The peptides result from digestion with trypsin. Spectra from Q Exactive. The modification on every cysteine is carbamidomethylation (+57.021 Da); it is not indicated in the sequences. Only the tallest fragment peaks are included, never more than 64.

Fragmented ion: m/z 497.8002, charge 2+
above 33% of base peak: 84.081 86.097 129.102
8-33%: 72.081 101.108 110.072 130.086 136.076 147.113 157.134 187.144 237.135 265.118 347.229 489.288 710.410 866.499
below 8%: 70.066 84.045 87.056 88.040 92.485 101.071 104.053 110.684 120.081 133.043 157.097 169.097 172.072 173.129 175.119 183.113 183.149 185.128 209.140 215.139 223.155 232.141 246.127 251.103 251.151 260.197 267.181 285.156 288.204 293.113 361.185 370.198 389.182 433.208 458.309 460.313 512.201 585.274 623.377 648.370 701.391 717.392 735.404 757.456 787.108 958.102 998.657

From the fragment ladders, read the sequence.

The precursor is at m/z 497.8002, its charge is 2+, and its neutral mass is 993.586 Da.

y ladder, read from the C-terminal end, beginning with water plus a proton (19.018):
y1 147.113: +128.095 = K
y2 260.197: +113.084 = L/I
y3 347.229: +87.032 = S
y4 460.313: +113.084 = L/I
y5 623.377: +163.064 = Y
y6 710.410: +87.033 = S
y 866.499: +156.089 = a gap that could be R, or G + V
From the final y ion to the full peptide (MH+): 128.09 = K

For the b series, read from the N-terminus and start from a proton (1.007):
b 648.370: +647.363 = a gap of unknown composition
b 735.404: +87.034 = S
Mass difference, last b ion to MH+ minus H2O: 241.18 = a gap that could be K + L/I

Result: K[156.089 Da]SYLSLK, incomplete where a mass is shown. Any L could be I.

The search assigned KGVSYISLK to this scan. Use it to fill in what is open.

Gap 156.089 -> GV (156.090)
Its calculated mass is 993.586 Da, and the precursor gives 993.586.

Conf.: confident
Annotation:
m/z 72.08: immonium V
m/z 84.08: immonium K-NH3
m/z 86.10: immonium L/I
m/z 101.11: a1+
m/z 129.10: y1-H2O+
m/z 130.09: y1-NH3+
m/z 136.08: immonium Y
m/z 147.11: y1+
m/z 169.10: b2-NH3+
m/z 260.20: y2+
m/z 267.18: b3-H2O+
m/z 347.23: y3+
m/z 460.31: y4+
m/z 489.29: precursor-NH3++
m/z 623.38: y5+
m/z 648.37: b6+
m/z 710.41: y6+
m/z 717.39: b7-H2O+
m/z 735.40: b7+
m/z 866.50: y8+